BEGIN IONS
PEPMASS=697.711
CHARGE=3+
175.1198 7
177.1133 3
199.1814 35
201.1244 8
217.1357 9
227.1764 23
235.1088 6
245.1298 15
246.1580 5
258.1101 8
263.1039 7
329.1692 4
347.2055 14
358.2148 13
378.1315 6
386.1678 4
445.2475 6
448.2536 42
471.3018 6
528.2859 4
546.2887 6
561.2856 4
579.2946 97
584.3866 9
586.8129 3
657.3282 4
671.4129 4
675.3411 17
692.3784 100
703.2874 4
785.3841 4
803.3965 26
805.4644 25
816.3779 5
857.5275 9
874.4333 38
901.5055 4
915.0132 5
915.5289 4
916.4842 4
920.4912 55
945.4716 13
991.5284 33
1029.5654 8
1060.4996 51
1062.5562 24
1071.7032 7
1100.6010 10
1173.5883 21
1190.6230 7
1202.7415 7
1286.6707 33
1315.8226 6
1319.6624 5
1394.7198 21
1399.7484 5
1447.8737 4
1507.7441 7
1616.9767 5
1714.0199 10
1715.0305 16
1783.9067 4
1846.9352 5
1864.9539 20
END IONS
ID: ILPFLSTEQAADILMTTAR
Estimated probability: 99%
Other possibilities: none close
Formula: C93H155N23O29S
Theoretical neutral mass: 2090.1082 Da
Intensity explained: 71%
Bond coverage: 16 of 18
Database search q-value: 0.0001
From protein: Protein PAT1 homolog 1 (PATL1, Q86TB9)
Taxon: Homo sapiens
Stretches of unproven order: P3-F4
Assignments: 175.1198 is y1, 199.1814 is a2, 201.1244 is int(LS), 217.1357 is int(PF-CO), 227.1764 is b2, 245.1298 is int(PF), 246.1580 is y2, 258.1101 is int(EQ), 347.2055 is y3, 358.2148 is int(LPF), 386.1678 is int(QAAD), 445.2475 is int(PFLS), 448.2536 is y4, 471.3018 is b4, 561.2856 is y5-H2O, 579.2946 is y5, 584.3866 is b5, 586.8129 is y11-H2O++, 671.4129 is b6, 675.3411 is int(PFLSTE), 692.3784 is y6, 805.4644 is y7, 901.5055 is b8, 920.4912 is y8, 991.5284 is y9, 1029.5654 is b9, 1062.5562 is y10, 1100.6010 is b10, 1173.5883 is y11-NH3, 1190.6230 is y11, 1286.6707 is b12, 1319.6624 is y12, 1399.7484 is b13, 1507.7441 is y14, 1846.9352 is y17-H2O, 1864.9539 is y17

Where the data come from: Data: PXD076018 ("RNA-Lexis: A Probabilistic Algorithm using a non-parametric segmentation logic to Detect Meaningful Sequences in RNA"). The specimen is from Homo sapiens. enzyme=trypsin. Mass spectrometer: Orbitrap Exploris 480. Fragment peaks have been charge-reduced to 1+ wherever their charge could be determined.